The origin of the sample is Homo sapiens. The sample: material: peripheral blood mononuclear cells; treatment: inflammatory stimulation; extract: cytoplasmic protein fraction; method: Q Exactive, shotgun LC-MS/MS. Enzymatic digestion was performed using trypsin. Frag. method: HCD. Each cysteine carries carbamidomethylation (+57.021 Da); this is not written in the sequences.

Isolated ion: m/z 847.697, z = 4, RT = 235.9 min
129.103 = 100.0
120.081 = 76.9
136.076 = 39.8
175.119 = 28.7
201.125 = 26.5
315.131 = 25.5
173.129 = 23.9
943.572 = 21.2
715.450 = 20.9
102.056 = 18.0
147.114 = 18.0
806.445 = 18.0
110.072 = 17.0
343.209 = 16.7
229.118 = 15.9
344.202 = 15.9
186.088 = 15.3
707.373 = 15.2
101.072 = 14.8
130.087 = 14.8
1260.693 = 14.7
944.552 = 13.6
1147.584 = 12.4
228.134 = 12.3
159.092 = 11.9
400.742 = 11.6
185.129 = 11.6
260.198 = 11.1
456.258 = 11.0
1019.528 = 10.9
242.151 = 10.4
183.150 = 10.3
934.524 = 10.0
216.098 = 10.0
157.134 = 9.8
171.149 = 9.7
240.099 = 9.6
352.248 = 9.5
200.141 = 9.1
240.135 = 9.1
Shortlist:
#1 ANEVLQNFLQSQVVVEESILQSDKALTAGEK - 0.60
Neutral mass: 3386.759 Da
Peak labels: 147.114 is y1+ +K, 1019.528 is y10+, 1147.584 is y11+ +Q, 1260.693 is y12+ +L, 186.088 is b2+ +AN, 315.131 is b3+ +E, 129.103 is y1-H2O+, 130.087 is y1-NH3+, 101.072 is Imm-Q, 102.056 is Imm-E, 120.081 is Imm-F